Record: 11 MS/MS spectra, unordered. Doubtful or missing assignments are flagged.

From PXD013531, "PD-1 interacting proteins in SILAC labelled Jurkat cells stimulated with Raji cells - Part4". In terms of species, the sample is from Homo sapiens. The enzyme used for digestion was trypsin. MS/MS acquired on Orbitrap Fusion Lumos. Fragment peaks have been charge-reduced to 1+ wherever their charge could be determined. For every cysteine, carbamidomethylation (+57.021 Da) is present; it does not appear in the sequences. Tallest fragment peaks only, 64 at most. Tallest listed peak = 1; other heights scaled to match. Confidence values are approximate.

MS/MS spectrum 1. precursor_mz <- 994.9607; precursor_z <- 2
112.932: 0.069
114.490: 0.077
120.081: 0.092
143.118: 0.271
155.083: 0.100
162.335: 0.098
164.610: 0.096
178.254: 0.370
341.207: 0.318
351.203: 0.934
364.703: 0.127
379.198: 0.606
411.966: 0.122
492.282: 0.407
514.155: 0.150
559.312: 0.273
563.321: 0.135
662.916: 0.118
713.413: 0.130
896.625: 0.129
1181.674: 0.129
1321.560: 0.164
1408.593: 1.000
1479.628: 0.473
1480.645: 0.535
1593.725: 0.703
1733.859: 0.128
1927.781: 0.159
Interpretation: EPGLLASCSDDGEVAFWK(+8) (fairly high, 90%)
Matched intensity: 45% | From protein: Probable cytosolic iron-sulfur protein assembly protein CIAO1 (CIAO1, O76071) | Observed mass: 1987.907 Da | Residues the ladder does not order: E1-L5, C8-V14, A15-F16, W17-K18
Interpreted peaks: 120.081 imm F, 155.083 int PG, 341.207 y2, 379.198 b4-18, 492.282 b5-18, 559.312 y4, 563.321 b6-18, 1321.560 y11, 1408.593 y12, 1479.628 y13

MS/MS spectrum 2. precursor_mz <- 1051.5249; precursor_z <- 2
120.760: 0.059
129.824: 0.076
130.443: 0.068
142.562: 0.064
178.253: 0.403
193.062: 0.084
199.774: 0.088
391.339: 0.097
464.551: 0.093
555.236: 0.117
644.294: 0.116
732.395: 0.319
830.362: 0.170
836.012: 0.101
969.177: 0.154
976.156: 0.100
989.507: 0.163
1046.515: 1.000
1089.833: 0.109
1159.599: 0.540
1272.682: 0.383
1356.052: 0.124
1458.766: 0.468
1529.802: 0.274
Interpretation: DASVAEAWLLGQEPYLSSR(+10) (fairly high, 90%)
Matched intensity: 69% | From protein: Spectrin beta chain, non-erythrocytic 1 (SPTBN1, Q01082) | Observed mass: 2101.035 Da | Residues the ladder does not order: D1-E6, Q12-E13, P14-R19
Interpreted peaks: 555.236 b6-18, 644.294 b7, 732.395 y6, 830.362 b8, 989.507 y8, 1046.515 y9, 1159.599 y10, 1272.682 y11, 1458.766 y12, 1529.802 y13

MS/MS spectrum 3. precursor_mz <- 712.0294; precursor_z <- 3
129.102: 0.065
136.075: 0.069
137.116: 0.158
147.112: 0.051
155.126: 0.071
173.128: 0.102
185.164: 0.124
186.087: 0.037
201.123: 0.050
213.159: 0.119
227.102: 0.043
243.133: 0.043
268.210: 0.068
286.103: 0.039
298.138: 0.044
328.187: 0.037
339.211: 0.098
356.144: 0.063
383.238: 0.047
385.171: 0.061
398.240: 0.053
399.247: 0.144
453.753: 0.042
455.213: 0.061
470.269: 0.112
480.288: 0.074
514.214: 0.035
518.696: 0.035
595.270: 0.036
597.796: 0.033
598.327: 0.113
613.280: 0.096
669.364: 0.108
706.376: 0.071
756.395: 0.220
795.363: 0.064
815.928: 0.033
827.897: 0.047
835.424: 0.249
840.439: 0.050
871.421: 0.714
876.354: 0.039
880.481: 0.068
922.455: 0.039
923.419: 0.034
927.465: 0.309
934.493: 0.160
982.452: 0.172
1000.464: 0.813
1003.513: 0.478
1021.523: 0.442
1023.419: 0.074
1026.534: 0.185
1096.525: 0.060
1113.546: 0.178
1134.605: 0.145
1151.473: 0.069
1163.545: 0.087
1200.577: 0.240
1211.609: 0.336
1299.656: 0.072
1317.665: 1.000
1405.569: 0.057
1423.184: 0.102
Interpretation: LK(+8)TEPEEVSIEDSAQSDLK(+8) (high, 99%)
Matched intensity: 58% | From protein: Gamma-interferon-inducible protein 16 (IFI16, Q16666) | Observed mass: 2133.066 Da | Residues the ladder does not order: L1-E4, P5-E6
Interpreted peaks: 137.116 y1-18, 155.126 y1, 173.128 int SI-28, 201.123 int SI, 227.102 int EP, 243.133 int IE, 268.210 y2, 356.144 int EPE, 383.238 y3, 455.213 int PEEV, 470.269 y4, 480.288 b4, 598.327 y5, 669.364 y6, 706.376 b6, 756.395 y7, 827.897 y15^2, 835.424 b7, 871.421 y8, 934.493 b8, 982.452 y9-18, 1000.464 y9, 1003.513 b9-18, 1021.523 b9, 1096.525 y10-17, 1113.546 y10, 1134.605 b10, 1200.577 y11, 1299.656 y12

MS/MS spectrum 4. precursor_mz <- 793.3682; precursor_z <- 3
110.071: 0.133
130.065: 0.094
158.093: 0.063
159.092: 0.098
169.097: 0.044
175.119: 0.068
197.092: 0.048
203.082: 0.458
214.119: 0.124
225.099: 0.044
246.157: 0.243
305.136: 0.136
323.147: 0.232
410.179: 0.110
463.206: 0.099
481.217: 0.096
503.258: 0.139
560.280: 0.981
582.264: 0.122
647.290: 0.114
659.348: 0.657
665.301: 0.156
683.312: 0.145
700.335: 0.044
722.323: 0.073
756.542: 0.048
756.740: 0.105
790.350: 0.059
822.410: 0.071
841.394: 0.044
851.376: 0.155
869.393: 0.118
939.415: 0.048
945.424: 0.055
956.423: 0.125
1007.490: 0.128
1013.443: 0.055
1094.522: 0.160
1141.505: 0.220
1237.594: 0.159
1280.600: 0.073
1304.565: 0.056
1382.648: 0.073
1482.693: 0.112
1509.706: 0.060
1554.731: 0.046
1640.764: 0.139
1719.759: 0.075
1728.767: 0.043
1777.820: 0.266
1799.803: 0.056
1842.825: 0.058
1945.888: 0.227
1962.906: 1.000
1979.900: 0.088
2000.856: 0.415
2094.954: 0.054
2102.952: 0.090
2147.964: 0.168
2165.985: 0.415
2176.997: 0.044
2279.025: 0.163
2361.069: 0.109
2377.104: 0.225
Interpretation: HSQPQSHFTDMSFALDNLSSK as its M+1 isotope (low, 40%)
Observed mass: 2377.083 Da (M+1 peak)
Interpreted peaks: 110.071 imm H, 225.099 b2, 647.290 b6-18, 665.301 b6, 1799.803 y16

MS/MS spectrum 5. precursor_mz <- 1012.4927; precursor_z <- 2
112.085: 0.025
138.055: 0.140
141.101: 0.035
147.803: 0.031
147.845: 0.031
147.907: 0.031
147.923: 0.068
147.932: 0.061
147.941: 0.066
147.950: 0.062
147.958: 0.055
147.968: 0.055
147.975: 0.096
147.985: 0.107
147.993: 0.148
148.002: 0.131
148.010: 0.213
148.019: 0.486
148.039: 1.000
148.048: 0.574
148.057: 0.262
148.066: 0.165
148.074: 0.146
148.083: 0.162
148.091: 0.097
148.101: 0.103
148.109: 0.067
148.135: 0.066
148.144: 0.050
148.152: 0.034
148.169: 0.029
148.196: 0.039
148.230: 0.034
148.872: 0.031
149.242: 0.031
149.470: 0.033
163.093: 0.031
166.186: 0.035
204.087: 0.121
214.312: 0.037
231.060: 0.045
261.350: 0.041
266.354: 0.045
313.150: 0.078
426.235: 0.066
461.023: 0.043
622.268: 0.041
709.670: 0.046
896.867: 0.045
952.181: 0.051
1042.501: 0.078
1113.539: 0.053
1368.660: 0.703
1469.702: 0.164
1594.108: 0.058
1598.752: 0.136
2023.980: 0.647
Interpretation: SPGALETPSAAGSQGNTASQGK(+8) (fairly high, 85%)
Matched intensity: 26% | From protein: PALM2-AKAP2 fusion protein (PALM2AKAP2, Q9Y2D5) | Observed mass: 2022.971 Da | Residues the ladder does not order: S1-A4, P8-A10, G12-K22
Interpreted peaks: 313.150 b4, 426.235 b5, 1042.501 y11, 1113.539 y12, 1368.660 y15, 1469.702 y16, 1598.752 y17, 2023.980 precursor

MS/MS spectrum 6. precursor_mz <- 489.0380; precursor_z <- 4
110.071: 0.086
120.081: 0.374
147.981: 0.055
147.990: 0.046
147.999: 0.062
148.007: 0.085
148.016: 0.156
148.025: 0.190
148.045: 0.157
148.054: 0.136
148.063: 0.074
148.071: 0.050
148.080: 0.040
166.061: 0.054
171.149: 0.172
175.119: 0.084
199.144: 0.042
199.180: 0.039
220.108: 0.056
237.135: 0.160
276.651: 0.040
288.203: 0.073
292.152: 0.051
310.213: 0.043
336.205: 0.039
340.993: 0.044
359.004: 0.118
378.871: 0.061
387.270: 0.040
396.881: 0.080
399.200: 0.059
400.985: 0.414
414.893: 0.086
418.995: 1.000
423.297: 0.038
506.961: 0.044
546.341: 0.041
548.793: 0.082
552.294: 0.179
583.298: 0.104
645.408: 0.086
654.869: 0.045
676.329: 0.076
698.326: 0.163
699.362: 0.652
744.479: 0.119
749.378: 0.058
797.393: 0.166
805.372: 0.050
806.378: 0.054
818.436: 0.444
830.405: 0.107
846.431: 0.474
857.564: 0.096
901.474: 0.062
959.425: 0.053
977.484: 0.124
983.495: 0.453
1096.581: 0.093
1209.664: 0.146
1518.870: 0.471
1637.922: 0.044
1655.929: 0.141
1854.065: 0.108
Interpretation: VVVHPLVLLSVVDHFNR(+10) (high, 99%)
Matched intensity: 36% | From protein: 26S proteasome non-ATPase regulatory subunit 7 (PSMD7, P51665) | Observed mass: 1952.123 Da | Residues the ladder does not order: P5-L6, S10-V11, H14-R17
Interpreted peaks: 110.071 imm H, 120.081 imm F, 171.149 a2, 199.144 b2, 292.152 y4^2, 310.213 int PLV, 336.205 int VVH, 399.200 y6^2, 423.297 int PLVL, 506.961 y13^3, 548.793 y9^2, 583.298 y4, 645.408 b6, 654.869 y11^2, 698.326 y5, 744.479 b7, 797.393 y6, 857.564 b8, 983.495 y8, 1096.581 y9, 1209.664 y10, 1518.870 y13, 1637.922 y14-18, 1655.929 y14, 1854.065 y16

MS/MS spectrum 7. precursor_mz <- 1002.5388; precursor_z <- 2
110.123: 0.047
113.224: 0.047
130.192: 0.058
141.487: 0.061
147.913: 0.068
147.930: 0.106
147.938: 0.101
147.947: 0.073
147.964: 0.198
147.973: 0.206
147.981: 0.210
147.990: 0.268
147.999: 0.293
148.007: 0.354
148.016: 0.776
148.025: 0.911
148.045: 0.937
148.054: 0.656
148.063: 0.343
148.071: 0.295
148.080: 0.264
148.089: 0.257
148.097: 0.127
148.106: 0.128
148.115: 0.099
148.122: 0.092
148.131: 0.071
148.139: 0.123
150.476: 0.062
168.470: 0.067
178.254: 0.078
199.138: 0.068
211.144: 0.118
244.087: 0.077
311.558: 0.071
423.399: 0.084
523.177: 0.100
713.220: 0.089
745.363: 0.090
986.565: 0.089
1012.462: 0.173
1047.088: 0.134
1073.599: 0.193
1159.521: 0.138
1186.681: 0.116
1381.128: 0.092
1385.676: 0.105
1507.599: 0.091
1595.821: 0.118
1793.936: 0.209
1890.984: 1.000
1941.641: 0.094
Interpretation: LPPTPLLLFPEEEATNGR(+10) (low, 55%)
Observed mass: 2003.063 Da
Interpreted peaks: 211.144 b2, 1012.462 y9, 1159.521 y10, 1385.676 y12, 1595.821 y14, 1793.936 y16, 1890.984 y17

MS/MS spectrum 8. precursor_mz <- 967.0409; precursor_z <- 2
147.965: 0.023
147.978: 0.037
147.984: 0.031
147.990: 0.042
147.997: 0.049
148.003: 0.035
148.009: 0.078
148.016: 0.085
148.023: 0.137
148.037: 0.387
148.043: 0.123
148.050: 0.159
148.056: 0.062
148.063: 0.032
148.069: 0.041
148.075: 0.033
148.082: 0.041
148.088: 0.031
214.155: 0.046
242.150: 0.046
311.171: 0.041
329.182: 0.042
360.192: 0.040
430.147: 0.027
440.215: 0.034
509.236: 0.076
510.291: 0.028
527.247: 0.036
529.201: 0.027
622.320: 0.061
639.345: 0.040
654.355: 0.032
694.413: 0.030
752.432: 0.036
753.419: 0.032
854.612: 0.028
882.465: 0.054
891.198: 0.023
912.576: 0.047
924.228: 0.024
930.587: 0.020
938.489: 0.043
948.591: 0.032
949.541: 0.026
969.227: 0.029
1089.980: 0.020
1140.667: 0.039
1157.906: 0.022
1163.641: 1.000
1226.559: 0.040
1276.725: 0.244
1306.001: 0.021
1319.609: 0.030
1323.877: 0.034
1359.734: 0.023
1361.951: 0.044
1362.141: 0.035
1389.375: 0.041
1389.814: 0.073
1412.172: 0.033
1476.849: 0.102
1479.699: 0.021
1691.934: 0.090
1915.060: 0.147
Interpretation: QLSQSLLPAIVELAEDAK(+8) (fairly high, 90%)
Matched intensity: 44% | Observed mass: 1932.067 Da | Residues the ladder does not order: Q1-L2, P8-I10, V11-E12, L13-K18
Interpreted peaks: 214.155 a2, 242.150 b2, 311.171 b3-18, 329.182 b3, 440.215 b4-17, 510.291 int PAIVE, 527.247 b5-17, 639.345 b6-18, 654.355 y6, 752.432 b7-18, 753.419 b7-17, 882.465 y8, 1163.641 y11, 1276.725 y12, 1389.814 y13, 1476.849 y14, 1691.934 y16

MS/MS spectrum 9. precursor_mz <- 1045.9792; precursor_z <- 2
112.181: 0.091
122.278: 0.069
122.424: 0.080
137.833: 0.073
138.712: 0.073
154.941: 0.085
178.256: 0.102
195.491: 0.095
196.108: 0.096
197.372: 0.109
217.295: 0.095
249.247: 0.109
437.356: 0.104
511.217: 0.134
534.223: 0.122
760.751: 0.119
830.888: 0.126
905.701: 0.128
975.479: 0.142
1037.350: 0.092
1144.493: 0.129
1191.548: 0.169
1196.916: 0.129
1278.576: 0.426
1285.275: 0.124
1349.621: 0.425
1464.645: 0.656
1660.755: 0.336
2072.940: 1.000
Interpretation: QTSGGPVDASSEYQQELER(+10) (fairly high, 90%)
Matched intensity: 44% | From protein: ATP synthase peripheral stalk subunit F6, mitochondrial (ATP5PF, P18859) | Observed mass: 2089.944 Da | Residues the ladder does not order: Q1-G5, P6-V7, S11-E12, Y13-R19
Interpreted peaks: 511.217 b6-17, 830.888 y14^2, 975.479 y7, 1191.548 y9, 1278.576 y10, 1349.621 y11, 1464.645 y12, 1660.755 y14

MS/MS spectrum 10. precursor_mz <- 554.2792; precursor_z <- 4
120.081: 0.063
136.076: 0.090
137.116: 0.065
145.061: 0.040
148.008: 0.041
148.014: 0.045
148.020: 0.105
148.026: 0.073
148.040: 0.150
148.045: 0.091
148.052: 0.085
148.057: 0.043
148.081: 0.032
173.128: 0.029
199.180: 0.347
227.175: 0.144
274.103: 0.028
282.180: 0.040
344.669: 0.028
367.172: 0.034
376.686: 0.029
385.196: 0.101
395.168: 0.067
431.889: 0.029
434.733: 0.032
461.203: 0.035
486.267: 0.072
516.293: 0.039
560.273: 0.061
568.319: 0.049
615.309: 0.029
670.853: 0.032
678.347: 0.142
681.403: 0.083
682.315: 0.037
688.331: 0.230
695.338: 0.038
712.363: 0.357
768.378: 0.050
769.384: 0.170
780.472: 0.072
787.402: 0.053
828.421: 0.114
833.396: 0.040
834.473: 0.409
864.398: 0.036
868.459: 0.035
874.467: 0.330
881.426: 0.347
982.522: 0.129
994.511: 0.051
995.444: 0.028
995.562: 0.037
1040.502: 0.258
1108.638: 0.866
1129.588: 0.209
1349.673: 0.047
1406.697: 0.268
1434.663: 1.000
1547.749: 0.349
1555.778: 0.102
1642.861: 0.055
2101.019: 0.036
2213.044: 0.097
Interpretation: LK(+8)NWEEGGYFNTDK(+8)PHPR(+10) (fairly high, 90%)
Matched intensity: 12% | From protein: Fatty acid CoA ligase Acsl3 (ACSL3, O95573) | Observed mass: 2213.088 Da | Residues the ladder does not order: K2-E5, G8-Y9, N11-K14, P15-H16, P17-R18
Interpreted peaks: 120.081 imm F, 136.076 imm Y, 282.180 y2, 516.293 y4, 695.338 y12-17^2, 768.378 y13^2, 982.522 y8, 1129.588 y9, 1349.673 y11, 1406.697 y12, 2101.019 y17

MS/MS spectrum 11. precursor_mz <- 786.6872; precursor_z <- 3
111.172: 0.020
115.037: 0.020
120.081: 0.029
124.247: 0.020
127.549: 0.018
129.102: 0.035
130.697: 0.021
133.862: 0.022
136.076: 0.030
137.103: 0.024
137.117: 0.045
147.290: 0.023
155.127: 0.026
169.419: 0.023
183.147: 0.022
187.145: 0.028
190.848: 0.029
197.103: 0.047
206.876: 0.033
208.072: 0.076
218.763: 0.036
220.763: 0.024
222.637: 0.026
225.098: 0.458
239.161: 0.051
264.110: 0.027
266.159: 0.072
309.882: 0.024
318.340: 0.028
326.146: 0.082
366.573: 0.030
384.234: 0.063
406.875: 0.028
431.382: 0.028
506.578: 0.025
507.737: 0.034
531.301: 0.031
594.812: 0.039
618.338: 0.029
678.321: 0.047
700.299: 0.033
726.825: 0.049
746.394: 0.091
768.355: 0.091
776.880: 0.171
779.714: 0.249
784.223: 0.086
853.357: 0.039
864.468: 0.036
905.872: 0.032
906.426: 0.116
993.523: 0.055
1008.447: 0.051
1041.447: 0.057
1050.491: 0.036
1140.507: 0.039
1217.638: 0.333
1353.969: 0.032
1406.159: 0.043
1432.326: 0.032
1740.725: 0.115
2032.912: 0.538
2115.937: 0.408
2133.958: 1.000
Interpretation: SHTGER(+10)PFQCNQCGASFTQK(+8) (high, 99%)
Matched intensity: 61% | Observed mass: 2357.040 Da | Residues the ladder does not order: S1-H2, G4-R6, P7-Q9, C10-Q12, G14-A15, T18-Q19
Interpreted peaks: 120.081 imm F, 137.117 y1-18, 155.127 y1, 197.103 a2, 225.098 b2, 266.159 y4^2, 326.146 b3, 384.234 y3, 531.301 y4, 618.338 y5, 678.321 b6, 726.825 b12^2, 746.394 y7, 905.872 b16-17^2, 906.426 y8, 1008.447 y17-17^2, 1050.491 b9, 1740.725 b15, 2032.912 y17, 2115.937 y18-18, 2133.958 y18